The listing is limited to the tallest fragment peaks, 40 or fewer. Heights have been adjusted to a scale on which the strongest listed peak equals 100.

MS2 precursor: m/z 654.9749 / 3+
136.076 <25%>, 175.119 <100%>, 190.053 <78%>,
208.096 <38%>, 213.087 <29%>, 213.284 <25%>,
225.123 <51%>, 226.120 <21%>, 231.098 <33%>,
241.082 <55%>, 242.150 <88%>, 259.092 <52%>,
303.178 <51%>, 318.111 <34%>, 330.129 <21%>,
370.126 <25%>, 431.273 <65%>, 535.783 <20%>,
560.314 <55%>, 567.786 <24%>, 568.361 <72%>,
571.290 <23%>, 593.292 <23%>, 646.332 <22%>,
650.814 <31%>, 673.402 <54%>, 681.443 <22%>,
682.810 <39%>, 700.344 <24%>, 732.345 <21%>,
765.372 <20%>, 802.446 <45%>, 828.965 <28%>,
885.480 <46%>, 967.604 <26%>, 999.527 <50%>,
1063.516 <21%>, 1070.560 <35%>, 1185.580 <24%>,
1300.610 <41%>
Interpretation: LQEEVDDANM[Oxidation]ELEKQR
ID confidence: near certain
PTMs: oxidation on M10
Elemental formula: C79H131N23O33S
Mass error: +1.4 ppm
Intensity explained: 58%
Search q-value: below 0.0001
Source protein: Myosin motor domain-containing protein (DPMN_026642, A0A9D4RDQ0)
Species: Dreissena polymorpha
Neutral mass: 1961.903 Da
Order not shown by the fragments: L1-Q2, N9-M10
Assigned peaks:
136.076 <25%> <?>, 175.119 <100%> <y1>, 190.053 <78%> <?>,
208.096 <38%> <?>, 213.087 <29%> <?>, 213.284 <25%> <?>,
225.123 <51%> <b2-NH3>, 226.120 <21%> <?>, 231.098 <33%> <?>,
241.082 <55%> <?>, 242.150 <88%> <b2>, 259.092 <52%> <?>,
303.178 <51%> <y2>, 318.111 <34%> <?>, 330.129 <21%> <int. VDD>,
370.126 <25%> <?>, 431.273 <65%> <y3>, 535.783 <20%> <y9-CH4SO++>,
560.314 <55%> <y4>, 567.786 <24%> <y9++>, 568.361 <72%> <?>,
571.290 <23%> <?>, 593.292 <23%> <?>, 646.332 <22%> <?>,
650.814 <31%> <y11-CH4SO++>, 673.402 <54%> <y5>, 681.443 <22%> <?>,
682.810 <39%> <y11++>, 700.344 <24%> <y12-CH4SO++>, 732.345 <21%> <y12++>,
765.372 <20%> <?>, 802.446 <45%> <y6>, 828.965 <28%> <?>,
885.480 <46%> <y7-CH4SO>, 967.604 <26%> <?>, 999.527 <50%> <y8-CH4SO>,
1063.516 <21%> <y8>, 1070.560 <35%> <y9-CH4SO>, 1185.580 <24%> <y10-CH4SO>,
1300.610 <41%> <y11-CH4SO>

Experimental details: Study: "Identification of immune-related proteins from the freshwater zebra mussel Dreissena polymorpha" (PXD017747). The sample was taken from Dreissena polymorpha. The protease used was trypsin. MS instrument: Q Exactive HF.